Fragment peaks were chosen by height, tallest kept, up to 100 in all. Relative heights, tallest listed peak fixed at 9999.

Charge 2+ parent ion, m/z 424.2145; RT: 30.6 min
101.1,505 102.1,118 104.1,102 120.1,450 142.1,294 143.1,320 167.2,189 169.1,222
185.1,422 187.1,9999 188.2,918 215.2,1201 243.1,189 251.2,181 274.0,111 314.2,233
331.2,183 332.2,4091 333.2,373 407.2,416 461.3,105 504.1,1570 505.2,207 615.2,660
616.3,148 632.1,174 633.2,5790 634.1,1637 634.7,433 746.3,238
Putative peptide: TIEGDFR(+10.01)
Assignment confidence: 99%
Next best: none in contention
PTMs: a heavy SILAC label on R7
Share of listed intensity explained: 84%
Bond coverage: 5 of 6
Observed mass: 846.414 Da
Stretches of unproven order: G4-D5
Marked peaks:
- 185.1: y1
- 332.2: y2
- 504.1: y4
- 633.2: y5
- 746.3: y6
- 215.2: b2
- 314.2: y2-H2O
- 615.2: y5-H2O
- 187.1: a2
- 120.1: imm(F)
- 505.2: y4 iso1
- 634.1: y5 iso1

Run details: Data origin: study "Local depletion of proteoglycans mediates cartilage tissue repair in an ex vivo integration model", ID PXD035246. Sample source (organism): Sus scrofa domesticus. Explants homogenized in Tris with inhibitors, reduced with DTT, alkylated with iodoacetamide, GuHCl resuspension, trypsin digestion, C18 SPE; nanoLC on 50 cm EASY-Spray C18, 60 min gradient, Orbitrap Fusion Lumos DDA with CID ion-trap MS2. The sample: material: articular cartilage explant; medium: SILAC DMEM with 10% dialyzed FBS, heavy arginine and lysine. Protein cleavage by trypsin. Fragmentation by HCD; spectra measured on Orbitrap Fusion Lumos. The fragment scans are low resolution (about ±0.5 m/z).